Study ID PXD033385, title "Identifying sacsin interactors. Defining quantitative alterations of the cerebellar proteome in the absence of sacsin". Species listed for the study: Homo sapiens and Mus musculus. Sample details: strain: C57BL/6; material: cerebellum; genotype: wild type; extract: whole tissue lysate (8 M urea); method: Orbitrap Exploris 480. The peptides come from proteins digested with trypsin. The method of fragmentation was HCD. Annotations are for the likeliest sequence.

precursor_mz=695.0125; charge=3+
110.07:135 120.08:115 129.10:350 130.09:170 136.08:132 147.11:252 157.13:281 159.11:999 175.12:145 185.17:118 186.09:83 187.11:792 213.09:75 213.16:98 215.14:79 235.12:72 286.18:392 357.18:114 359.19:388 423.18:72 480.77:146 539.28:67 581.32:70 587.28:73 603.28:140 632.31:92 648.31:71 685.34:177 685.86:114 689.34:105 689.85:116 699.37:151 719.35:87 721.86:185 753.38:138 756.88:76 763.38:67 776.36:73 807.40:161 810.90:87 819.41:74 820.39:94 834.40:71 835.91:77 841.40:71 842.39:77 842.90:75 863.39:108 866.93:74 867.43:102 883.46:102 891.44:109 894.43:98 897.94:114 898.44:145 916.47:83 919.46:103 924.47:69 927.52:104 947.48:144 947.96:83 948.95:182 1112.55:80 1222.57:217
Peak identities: none made
Sequence: unassigned
Precursor neutral mass: 2082.016 Da